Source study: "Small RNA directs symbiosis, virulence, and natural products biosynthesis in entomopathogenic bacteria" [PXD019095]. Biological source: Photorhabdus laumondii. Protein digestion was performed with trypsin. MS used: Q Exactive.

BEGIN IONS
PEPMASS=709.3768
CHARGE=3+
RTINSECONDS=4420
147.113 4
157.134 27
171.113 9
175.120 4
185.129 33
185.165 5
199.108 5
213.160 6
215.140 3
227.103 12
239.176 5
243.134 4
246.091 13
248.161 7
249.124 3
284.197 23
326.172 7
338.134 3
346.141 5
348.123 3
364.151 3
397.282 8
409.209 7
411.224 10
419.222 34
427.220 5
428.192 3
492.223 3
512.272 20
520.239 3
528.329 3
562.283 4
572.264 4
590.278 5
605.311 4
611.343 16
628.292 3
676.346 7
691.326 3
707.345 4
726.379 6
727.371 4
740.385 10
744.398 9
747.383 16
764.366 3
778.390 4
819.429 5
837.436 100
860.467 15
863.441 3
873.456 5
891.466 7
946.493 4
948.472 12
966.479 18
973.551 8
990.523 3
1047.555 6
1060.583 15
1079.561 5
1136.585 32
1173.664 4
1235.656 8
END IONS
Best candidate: ALVLMDTFVGLEPEVTYTK
Match confidence: very high
Modifications: none
Calculated monoisotopic mass: 2125.1017 Da
Precursor mass error: +3.2 ppm
Explained intensity: 76%
Cleavages seen: 15 of 18
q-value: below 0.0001
Protein: Alpha/beta fold hydrolase (GPY51_15390, A0A6L9JR79)
Residues: 113-131
Organism: Photorhabdus laumondii
Precursor neutral mass: 2125.109 Da
Labelled peaks: 837.436: y7, 419.222: y7++, 185.129: b2, 1136.585: y10, 157.134: a2, 284.197: b3, 512.272: y4, 966.479: y8, 611.343: y5, 227.103: internal EP, 948.472: y8-H2O, 411.224: y3, 740.385: y6, 744.398: b7, 171.113: internal GL, 397.282: b4, 1235.656: y11, 326.172: internal PEV, 248.161: y2, 891.466: b8, 213.160: internal LV, 1047.555: b10, 427.220: internal PEVT, 873.456: b8-H2O, 1079.561: y9, 819.429: y7-H2O, 346.141: internal DTF-H2O, 199.108: internal EP-CO, 590.278: internal PEVTY, 185.165: internal LV-CO, 243.134: internal LE, 147.113: y1, 249.124: internal TF, 348.123: internal MDT, 215.140: internal LE-CO, 691.326: internal PEVTYT, 364.151: internal DTF
Likely also present: MNISLIAALAMDR (2+), giving 175.120: y1, 246.091: b2, 492.223: y4, 605.311: y5, 676.346: y6, 747.383: y7, 860.467: y8, 973.551: y9, 1060.583: y10, 1173.664: y11